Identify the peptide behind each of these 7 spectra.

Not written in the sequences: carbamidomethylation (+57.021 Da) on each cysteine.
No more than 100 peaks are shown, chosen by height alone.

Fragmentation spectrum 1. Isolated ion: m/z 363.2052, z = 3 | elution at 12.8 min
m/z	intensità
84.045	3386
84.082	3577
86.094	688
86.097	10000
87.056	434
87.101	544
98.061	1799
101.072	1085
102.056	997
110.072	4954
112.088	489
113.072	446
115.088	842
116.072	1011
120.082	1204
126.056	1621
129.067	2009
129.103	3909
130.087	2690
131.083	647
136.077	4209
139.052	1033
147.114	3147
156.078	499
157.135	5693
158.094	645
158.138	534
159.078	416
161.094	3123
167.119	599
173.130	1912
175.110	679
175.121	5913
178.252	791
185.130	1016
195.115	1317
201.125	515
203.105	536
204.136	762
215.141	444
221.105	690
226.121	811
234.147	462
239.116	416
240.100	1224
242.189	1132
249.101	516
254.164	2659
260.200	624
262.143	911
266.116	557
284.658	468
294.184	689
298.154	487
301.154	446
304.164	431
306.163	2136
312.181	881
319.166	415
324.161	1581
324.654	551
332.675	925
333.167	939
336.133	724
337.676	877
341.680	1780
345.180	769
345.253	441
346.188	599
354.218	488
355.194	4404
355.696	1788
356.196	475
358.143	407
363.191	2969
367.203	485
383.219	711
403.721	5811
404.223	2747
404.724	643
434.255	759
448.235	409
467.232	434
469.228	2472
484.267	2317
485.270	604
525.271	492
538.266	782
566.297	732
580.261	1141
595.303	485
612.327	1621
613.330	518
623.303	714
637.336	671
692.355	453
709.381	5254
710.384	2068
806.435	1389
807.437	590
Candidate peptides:
1. ALPPPQTAHR | almost certain
Error: +0.3 ppm
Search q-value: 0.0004
Protein: Isoform 2 of Band 4.1-like protein 5 (EPB41L5, Q9HCM4-2)
Neutral mass: 1086.594 Da
Marked peaks:
mz,ion
175.121,y1+
312.181,y2+
383.219,y3+
484.267,y4+
612.327,y5+
709.381,y6+
355.194,y6++
806.435,y7+
403.721,y7++
185.130,b2+
158.094,y1-NH3+
595.303,y5-NH3+
298.154,y5-NH3++
692.355,y6-NH3+
346.188,y6-H2O++
167.119,b2-H2O+
157.135,a2+
195.115,internal PP
226.121,internal PQ
301.154,internal QTA
84.045,imm(Q-NH3)
86.097,imm(L/I)
101.072,imm(Q)
110.072,imm(H)
112.088,imm(R-NH3)
87.101,imm(L/I) iso1
158.138,a2+ iso1
355.696,y6++ iso1
356.196,y6++ iso2
404.223,y7++ iso1
404.724,y7++ iso2
485.270,y4+ iso1
613.330,y5+ iso1
710.384,y6+ iso1
807.437,y7+ iso1

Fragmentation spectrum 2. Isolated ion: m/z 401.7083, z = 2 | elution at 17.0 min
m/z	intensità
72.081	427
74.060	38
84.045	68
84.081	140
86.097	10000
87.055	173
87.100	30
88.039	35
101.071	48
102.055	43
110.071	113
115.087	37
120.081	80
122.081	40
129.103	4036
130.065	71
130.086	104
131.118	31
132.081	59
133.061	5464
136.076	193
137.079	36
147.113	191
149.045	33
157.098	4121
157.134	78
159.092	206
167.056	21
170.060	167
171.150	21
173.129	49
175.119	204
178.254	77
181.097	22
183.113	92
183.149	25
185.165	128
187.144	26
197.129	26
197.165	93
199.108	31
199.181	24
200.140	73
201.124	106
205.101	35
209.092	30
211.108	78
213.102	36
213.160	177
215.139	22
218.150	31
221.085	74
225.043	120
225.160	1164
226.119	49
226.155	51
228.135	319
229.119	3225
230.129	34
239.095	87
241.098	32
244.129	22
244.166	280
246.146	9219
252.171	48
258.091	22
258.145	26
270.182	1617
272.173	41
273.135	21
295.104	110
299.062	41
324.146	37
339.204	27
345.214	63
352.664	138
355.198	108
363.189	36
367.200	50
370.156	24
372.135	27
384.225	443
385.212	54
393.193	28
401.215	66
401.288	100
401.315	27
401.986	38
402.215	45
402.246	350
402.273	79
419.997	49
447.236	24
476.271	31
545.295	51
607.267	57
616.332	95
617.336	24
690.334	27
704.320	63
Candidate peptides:
1. WAATEPK | highly likely
Error: -0.1 ppm
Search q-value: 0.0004
Protein: 5-cytosine rRNA methyltransferase NSUN4 (NSUN4, Q96CB9)
Neutral mass: 801.402 Da
Marked peaks:
mz,ion
147.113,y1+
244.166,y2+
545.295,y5+
616.332,y6+
129.103,y1-H2O+
130.086,y1-NH3+
226.155,y2-H2O+
355.198,y3-H2O+
229.119,y4-NH3++
230.129,a2+
393.193,p-NH3++
74.060,imm(T)
84.045,imm(E-H2O)
84.081,imm(K-NH3)
102.055,imm(E)
159.092,imm(W)
617.336,y6+ iso1

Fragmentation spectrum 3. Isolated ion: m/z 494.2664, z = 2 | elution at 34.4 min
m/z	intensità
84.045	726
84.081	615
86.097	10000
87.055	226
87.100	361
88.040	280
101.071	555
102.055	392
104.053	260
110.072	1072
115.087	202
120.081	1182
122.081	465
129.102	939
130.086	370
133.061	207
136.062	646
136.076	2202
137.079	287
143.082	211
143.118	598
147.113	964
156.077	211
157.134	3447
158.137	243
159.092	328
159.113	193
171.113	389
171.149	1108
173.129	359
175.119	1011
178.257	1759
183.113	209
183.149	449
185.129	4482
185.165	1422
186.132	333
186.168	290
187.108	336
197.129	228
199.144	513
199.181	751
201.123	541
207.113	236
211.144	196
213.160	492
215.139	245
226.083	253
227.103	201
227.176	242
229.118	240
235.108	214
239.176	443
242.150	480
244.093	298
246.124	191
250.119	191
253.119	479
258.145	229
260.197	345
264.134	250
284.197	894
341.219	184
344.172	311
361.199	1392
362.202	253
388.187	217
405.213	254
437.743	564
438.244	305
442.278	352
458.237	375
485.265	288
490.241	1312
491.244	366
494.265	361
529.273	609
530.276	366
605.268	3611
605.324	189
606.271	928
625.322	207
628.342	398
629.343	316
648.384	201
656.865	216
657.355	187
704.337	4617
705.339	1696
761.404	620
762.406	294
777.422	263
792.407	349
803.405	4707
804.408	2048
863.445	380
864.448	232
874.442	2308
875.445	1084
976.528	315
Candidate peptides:
1. LAVVDEWR | almost certain
Error: -0.3 ppm
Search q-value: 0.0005
Protein: N-acylneuraminate cytidylyltransferase (CMAS, Q8NFW8)
Neutral mass: 986.518 Da
Marked peaks:
mz,ion
175.119,y1+
361.199,y2+
490.241,y3+
605.268,y4+
704.337,y5+
803.405,y6+
874.442,y7+
185.129,b2+
284.197,b3+
344.172,y2-NH3+
157.134,a2+
485.265,p-H2O++
494.265,p++
143.118,internal AV-CO
171.113,internal AV
171.149,internal VV-CO
199.144,internal VV
84.045,imm(E-H2O)
86.097,imm(L/I)
88.040,imm(D)
102.055,imm(E)
159.092,imm(W)
87.100,imm(L/I) iso1
158.137,a2+ iso1
186.132,b2+ iso1
362.202,y2+ iso1
491.244,y3+ iso1
606.271,y4+ iso1
705.339,y5+ iso1
804.408,y6+ iso1
875.445,y7+ iso1

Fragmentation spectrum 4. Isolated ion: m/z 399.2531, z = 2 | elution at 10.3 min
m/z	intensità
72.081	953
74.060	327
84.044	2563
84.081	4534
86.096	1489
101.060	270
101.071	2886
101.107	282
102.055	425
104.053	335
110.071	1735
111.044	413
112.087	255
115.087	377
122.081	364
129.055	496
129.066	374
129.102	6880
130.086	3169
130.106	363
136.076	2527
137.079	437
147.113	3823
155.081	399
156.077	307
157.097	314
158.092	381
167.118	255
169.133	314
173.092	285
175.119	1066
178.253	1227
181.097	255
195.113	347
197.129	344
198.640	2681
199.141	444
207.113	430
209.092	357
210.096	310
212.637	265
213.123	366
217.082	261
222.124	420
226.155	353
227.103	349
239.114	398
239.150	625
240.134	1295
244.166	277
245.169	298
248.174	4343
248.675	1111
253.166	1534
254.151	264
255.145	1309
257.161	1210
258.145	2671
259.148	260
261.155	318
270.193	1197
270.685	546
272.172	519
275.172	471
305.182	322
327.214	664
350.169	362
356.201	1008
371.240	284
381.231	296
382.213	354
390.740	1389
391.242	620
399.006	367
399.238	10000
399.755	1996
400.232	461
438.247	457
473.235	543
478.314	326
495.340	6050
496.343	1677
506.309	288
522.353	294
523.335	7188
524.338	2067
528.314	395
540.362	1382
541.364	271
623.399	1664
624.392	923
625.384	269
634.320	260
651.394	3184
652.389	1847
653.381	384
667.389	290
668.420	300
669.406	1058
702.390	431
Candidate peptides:
1. LRGPVQK | almost certain
Error: -0.3 ppm
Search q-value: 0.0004
Protein: Band 4.1-like protein 5 (EPB41L5, Q9HCM4)
Neutral mass: 796.492 Da
Marked peaks:
mz,ion
147.113,y1+
275.172,y2+
528.314,y5+
270.193,b2+
327.214,b3+
212.637,b4++
523.335,b5+
651.394,b6+
129.102,y1-H2O+
130.086,y1-NH3+
257.161,y2-H2O+
258.145,y2-NH3+
667.389,y6-NH3+
253.166,b2-NH3+
506.309,b5-NH3+
495.340,a5+
623.399,a6+
390.740,p-NH3++
254.151,internal GPV
72.081,imm(V)
84.044,imm(Q-NH3)
84.081,imm(K-NH3)
86.096,imm(L/I)
101.071,imm(Q)
101.107,imm(K)
112.087,imm(R-NH3)
130.106,y1-H2O+ iso1
259.148,y2-NH3+ iso1
391.242,p-NH3++ iso1
496.343,a5+ iso1
524.338,b5+ iso1

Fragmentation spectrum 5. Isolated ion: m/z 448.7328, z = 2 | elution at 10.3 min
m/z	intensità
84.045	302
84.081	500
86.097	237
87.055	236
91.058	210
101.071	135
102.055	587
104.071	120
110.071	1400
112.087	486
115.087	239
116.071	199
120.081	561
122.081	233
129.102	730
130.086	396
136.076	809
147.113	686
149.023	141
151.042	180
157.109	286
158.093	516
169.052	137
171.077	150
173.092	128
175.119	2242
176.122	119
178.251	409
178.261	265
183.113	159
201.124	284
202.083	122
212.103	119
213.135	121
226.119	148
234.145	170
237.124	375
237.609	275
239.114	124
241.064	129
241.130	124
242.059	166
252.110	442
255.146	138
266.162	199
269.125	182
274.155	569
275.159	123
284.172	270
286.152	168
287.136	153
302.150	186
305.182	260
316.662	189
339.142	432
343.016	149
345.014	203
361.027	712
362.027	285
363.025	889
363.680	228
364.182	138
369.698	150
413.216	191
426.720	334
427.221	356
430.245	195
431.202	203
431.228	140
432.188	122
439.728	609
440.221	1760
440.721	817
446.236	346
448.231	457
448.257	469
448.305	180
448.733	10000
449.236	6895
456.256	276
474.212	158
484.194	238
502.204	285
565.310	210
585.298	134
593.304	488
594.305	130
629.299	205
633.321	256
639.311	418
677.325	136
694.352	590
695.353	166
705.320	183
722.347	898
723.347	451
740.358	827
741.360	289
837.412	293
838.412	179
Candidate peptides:
1. RTSTFER | almost certain
Error: -0.1 ppm
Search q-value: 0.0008
Protein: Band 4.1-like protein 4B (EPB41L4B, Q9H329)
Neutral mass: 895.451 Da
Marked peaks:
mz,ion
175.119,y1+
639.311,y5+
740.358,y6+
446.236,b4+
593.304,b5+
722.347,b6+
157.109,y1-H2O+
158.093,y1-NH3+
286.152,y2-H2O+
287.136,y2-NH3+
241.130,b2-NH3+
705.320,b6-NH3+
565.310,a5+
694.352,a6+
439.728,p-H2O++
440.221,p-NH3++
448.733,p++
84.045,imm(E-H2O)
102.055,imm(E)
112.087,imm(R-NH3)
120.081,imm(F)
176.122,y1+ iso1
440.721,p-NH3++ iso1
449.236,p++ iso1
594.305,b5+ iso1
695.353,a6+ iso1
723.347,b6+ iso1
741.360,y6+ iso1

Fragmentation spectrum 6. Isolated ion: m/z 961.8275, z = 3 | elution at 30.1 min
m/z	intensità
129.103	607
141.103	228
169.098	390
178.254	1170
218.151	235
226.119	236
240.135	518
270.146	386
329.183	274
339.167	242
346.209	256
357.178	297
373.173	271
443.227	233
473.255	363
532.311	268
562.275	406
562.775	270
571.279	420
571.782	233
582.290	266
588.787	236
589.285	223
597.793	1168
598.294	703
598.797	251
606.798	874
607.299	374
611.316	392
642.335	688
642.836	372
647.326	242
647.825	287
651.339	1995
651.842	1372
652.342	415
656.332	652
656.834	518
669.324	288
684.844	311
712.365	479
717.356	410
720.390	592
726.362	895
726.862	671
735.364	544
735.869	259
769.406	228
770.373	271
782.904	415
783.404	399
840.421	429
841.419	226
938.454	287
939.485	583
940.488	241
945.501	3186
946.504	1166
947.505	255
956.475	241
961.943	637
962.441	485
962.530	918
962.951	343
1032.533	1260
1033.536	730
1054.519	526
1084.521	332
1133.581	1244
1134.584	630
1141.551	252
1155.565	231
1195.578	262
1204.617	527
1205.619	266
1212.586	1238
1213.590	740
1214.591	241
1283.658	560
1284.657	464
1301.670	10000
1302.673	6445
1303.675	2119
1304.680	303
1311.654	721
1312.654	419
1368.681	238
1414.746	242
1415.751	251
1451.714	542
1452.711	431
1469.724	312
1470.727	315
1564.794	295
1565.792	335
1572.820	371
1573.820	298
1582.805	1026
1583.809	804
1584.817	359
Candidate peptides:
1. KQEGPATQVDSAVGTLPATSPQSTSVQAK | almost certain
Error: -0.5 ppm
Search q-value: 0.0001
Protein: Isoform 6 of Treacle protein (TCOF1, Q13428-6)
Neutral mass: 2882.461 Da
Marked peaks:
mz,ion
218.151,y2+
346.209,y3+
532.311,y5+
720.390,y7+
945.501,y9+
473.255,y9++
1032.533,y10+
1133.581,y11+
1204.617,y12+
1301.670,y13+
651.339,y13++
1414.746,y14+
1572.820,y16+
443.227,b4+
611.316,b6+
712.365,b7+
840.421,b8+
939.485,b9+
1054.519,b10+
1141.551,b11+
571.279,b11++
1212.586,b12+
606.798,b12++
1311.654,b13+
656.332,b13++
1368.681,b14+
684.844,b14++
1469.724,b15+
735.364,b15++
1582.805,b16+
129.103,y1-H2O+
329.183,y3-NH3+
1283.658,y13-H2O+
642.335,y13-H2O++
240.135,b2-NH3+
562.275,b11-H2O++
597.793,b12-H2O++
647.326,b13-H2O++
647.825,b13-NH3++
1451.714,b15-H2O+
726.362,b15-H2O++
1564.794,b16-H2O+
1565.792,b16-NH3+
782.904,b16-H2O++
141.103,internal PA-CO
169.098,internal PA
226.119,internal PQ
270.146,internal PAT
357.178,internal PATS
373.173,internal VDSA
582.290,internal PATSPQ
562.775,b11-H2O++ iso1
571.782,b11++ iso1
598.294,b12-H2O++ iso1
598.797,b12-H2O++ iso2
607.299,b12++ iso1
642.836,y13-H2O++ iso1
651.842,y13++ iso1
652.342,y13++ iso2
656.834,b13++ iso1
726.862,b15-H2O++ iso1
735.869,b15++ iso1
783.404,b16-H2O++ iso1
841.419,b8+ iso1
940.488,b9+ iso1
946.504,y9+ iso1
947.505,y9+ iso2
1033.536,y10+ iso1
1134.584,y11+ iso1
1205.619,y12+ iso1
1213.590,b12+ iso1
1214.591,b12+ iso2
1284.657,y13-H2O+ iso1
1302.673,y13+ iso1
1303.675,y13+ iso2
1304.680,y13+ iso3
1312.654,b13+ iso1
1415.751,y14+ iso1
1452.711,b15-H2O+ iso1
1470.727,b15+ iso1
1573.820,y16+ iso1
1583.809,b16+ iso1
1584.817,b16+ iso2

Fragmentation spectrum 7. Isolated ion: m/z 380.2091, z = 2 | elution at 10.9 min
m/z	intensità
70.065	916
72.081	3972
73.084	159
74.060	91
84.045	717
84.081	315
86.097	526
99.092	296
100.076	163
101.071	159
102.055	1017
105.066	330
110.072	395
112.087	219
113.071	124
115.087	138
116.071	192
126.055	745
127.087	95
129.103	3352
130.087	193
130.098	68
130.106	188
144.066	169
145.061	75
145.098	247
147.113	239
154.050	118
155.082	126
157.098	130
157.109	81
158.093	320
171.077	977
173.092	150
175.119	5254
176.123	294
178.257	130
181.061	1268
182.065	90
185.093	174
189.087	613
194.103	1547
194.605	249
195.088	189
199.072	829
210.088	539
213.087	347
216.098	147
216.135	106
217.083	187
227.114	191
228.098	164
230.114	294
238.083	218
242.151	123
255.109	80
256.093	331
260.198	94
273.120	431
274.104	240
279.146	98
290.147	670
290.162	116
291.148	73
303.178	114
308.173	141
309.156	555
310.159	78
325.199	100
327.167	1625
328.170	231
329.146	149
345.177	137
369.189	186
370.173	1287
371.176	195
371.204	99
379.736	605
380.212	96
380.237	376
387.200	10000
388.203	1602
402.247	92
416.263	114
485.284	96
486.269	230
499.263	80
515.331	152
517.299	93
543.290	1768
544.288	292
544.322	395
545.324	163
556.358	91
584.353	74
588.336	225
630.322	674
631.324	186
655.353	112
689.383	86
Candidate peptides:
1. SQGALAGR | highly likely
Error: +0.2 ppm
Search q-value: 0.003
Protein: Receptor expression-enhancing protein 4 (REEP4, Q9H6H4)
Neutral mass: 758.404 Da
Marked peaks:
mz,ion
175.119,y1+
303.178,y3+
416.263,y4+
544.322,y6+
216.098,b2+
273.120,b3+
157.109,y1-H2O+
158.093,y1-NH3+
655.353,y7-NH3+
199.072,b2-NH3+
255.109,b3-H2O+
256.093,b3-NH3+
371.204,p-H2O++
380.212,p++
84.045,imm(Q-NH3)
86.097,imm(L/I)
101.071,imm(Q)
112.087,imm(R-NH3)
176.123,y1+ iso1
545.324,y6+ iso1

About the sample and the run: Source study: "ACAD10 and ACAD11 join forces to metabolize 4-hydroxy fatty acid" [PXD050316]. The sample originates from Homo sapiens. Recorded for this sample: material: cell lysate affinity pull-down; extract: anti-HA pull-down. The sample was digested using trypsin. Instrument: Orbitrap Fusion Lumos, HCD.